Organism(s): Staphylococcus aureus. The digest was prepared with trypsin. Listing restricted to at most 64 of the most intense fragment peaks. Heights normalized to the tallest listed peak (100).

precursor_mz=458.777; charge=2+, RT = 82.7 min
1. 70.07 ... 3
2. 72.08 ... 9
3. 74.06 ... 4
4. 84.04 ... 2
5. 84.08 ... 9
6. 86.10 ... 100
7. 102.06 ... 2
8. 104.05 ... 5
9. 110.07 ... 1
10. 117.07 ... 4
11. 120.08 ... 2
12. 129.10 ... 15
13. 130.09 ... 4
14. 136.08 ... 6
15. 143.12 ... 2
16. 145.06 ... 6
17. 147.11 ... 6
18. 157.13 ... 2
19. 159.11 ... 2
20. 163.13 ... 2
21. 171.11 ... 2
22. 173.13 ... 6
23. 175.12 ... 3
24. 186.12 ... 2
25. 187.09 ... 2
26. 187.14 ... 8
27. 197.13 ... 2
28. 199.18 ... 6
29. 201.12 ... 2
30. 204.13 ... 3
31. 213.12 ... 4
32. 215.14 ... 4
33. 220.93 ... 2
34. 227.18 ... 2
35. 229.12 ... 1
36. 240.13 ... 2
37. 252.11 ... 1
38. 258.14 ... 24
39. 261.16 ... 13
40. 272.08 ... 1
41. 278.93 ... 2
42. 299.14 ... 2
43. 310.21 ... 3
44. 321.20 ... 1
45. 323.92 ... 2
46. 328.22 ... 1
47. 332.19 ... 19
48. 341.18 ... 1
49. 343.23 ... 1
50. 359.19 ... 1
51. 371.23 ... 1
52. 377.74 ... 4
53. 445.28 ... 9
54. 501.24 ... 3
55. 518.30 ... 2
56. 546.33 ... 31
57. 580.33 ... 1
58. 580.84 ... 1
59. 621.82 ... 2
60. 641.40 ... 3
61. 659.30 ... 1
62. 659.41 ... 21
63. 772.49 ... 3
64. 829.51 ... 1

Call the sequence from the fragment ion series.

Precursor m/z 458.777, charge 2+, neutral mass 915.539 Da.

We read the y series from the C-terminus, starting from water plus a proton (19.018):
y1 147.11: +128.09 = K
y2 204.13: +57.02 = G
y3 261.16: +57.03 = G
y4 332.19: +71.03 = A
y5 445.28: +113.09 = L/I
y6 546.33: +101.05 = T
y7 659.41: +113.08 = L/I
y8 772.49: +113.08 = L/I
y9 829.51: +57.02 = G
From: last y ion; to: whole peptide (MH+); difference: 87.04 = S

Reading the b ions from the N-terminus, with a proton (1.007) as the start:
b2 145.06: +144.05 = a gap (could be G + S, in either order)
b3 258.14: +113.08 = L/I
b4 371.23: +113.09 = L/I

We match the spectrum to SGLLTIAGGK, calculated mass 915.539 Da. These steps cannot tell L from I.

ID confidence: confident, 99%
Fragment ions:
147.11,y1
204.13,y2
261.16,y3
332.19,y4
445.28,y5
546.33,y6
659.41,y7
772.49,y8
829.51,y9
145.06,b2
258.14,b3
371.23,b4
129.10,y1-H2O
130.09,y1-NH3
186.12,y2-H2O
641.40,y7-H2O
321.20,y7-H2O^2
377.74,y8-H2O^2
240.13,b3-H2O
117.07,a2
343.23,a4
143.12,internal GL-CO
171.11,internal GL
187.14,internal LT-CO
197.13,internal LT-H2O
199.18,internal LL-CO
215.14,internal LT
227.18,internal LL
310.21,internal LLT-H2O
328.22,internal LLT
74.06,imm. T
84.08,imm. K-NH3
86.10,imm. L/I